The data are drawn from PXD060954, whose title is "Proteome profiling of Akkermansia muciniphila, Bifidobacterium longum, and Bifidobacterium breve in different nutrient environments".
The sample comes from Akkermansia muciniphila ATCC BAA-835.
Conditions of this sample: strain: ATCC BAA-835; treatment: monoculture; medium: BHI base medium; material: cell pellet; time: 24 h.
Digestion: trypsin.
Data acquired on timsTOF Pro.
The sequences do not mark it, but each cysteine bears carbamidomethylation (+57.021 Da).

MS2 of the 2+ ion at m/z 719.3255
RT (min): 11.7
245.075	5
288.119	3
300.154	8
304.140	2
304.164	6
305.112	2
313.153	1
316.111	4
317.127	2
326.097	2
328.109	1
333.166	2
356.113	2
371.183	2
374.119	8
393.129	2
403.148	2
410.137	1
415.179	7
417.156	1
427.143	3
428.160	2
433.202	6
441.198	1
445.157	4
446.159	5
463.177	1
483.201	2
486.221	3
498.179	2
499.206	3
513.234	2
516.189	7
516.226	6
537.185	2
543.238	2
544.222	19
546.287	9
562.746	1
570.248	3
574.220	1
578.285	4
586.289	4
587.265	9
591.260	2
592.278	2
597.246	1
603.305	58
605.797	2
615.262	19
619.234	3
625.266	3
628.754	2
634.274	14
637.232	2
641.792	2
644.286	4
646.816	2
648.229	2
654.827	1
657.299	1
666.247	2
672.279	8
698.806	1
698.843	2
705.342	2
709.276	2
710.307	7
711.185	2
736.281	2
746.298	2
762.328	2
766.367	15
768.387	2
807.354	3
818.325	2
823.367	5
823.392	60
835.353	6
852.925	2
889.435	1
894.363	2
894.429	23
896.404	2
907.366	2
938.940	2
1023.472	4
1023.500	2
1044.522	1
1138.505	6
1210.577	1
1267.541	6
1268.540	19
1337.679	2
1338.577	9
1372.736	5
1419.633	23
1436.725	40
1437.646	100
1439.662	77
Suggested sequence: VAEDEAGYGLEER (confident)
Modifications: none | Theoretical neutral mass: 1436.6420 Da | Matched intensity: 58% | From protein: UvrABC system protein B (uvrB, B2ULI9) | Protein positions: 664-676 | Taxon: Akkermansia muciniphila
Fragment ions: 300.15 -> b3, 304.16 -> y2, 316.11 -> internal AED, 374.12 -> internal EDE, 415.18 -> b4, 433.20 -> y3, 445.16 -> internal AEDE, 516.23 -> a5, 544.22 -> b5, 546.29 -> y4, 586.29 -> y5-NH3, 587.27 -> a6, 597.25 -> b6-H2O, 603.31 -> y5, 615.26 -> b6, 625.27 -> y11-H2O^2+, 634.27 -> y11^2+, 644.29 -> a7, 672.28 -> b7, 766.37 -> y6, 807.35 -> a8, 823.39 -> y7, 835.35 -> b8, 894.43 -> y8, 1023.47 -> y9, 1138.51 -> y10, 1267.54 -> y11, 1338.58 -> y12, 1437.65 -> p